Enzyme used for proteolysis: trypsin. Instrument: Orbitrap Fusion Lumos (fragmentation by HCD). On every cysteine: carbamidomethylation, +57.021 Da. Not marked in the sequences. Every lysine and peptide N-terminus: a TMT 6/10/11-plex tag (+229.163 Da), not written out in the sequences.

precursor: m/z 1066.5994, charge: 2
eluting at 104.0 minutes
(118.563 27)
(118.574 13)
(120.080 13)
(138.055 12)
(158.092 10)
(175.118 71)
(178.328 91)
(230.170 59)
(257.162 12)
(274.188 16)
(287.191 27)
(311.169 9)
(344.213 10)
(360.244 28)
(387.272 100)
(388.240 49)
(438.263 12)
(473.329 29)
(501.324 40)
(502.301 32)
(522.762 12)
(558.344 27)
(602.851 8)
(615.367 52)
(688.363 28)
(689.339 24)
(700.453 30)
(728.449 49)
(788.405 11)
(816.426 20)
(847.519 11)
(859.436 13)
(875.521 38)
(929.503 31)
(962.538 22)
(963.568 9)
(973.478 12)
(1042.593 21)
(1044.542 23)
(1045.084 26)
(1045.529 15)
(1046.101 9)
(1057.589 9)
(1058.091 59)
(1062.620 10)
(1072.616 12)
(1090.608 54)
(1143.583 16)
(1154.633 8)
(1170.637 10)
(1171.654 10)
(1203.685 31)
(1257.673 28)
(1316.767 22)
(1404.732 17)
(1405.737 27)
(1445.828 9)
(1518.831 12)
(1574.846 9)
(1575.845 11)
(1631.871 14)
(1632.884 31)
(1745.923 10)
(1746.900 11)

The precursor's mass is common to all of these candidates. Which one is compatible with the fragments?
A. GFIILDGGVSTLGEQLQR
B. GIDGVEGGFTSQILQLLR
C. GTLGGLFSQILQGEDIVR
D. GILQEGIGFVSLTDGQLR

(C)
b and y ion matches: 2 for A, 2 for B, 25 for C and 2 for D.

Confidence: confident, 99%
Annotated peaks: 175.118 -> y1, 274.188 -> y2, 387.272 -> y3, 502.301 -> y4, 688.363 -> y6, 816.426 -> y7, 929.503 -> y8, 1042.593 -> y9, 1170.637 -> y10, 1257.673 -> y11, 1404.732 -> y12, 1574.846 -> y14, 1631.871 -> y15, 287.191 -> b1, 388.240 -> b2, 501.324 -> b3, 558.344 -> b4, 615.367 -> b5, 728.449 -> b6, 875.521 -> b7, 962.538 -> b8, 1090.608 -> b9, 1203.685 -> b10, 1316.767 -> b11, 1745.923 -> b15, 158.092 -> y1-NH3, 257.162 -> y2-NH3, 1072.616 -> b9-H2O, 360.244 -> a2, 473.329 -> a3, 700.453 -> a6, 847.519 -> a7, 1062.620 -> a9, 1057.589 -> precursor-H2O²⁺, 1058.091 -> precursor-NH3²⁺, 120.080 -> Imm-F, 230.170 -> whole tag, 1405.737 -> y12 isotope, 1575.845 -> y14 isotope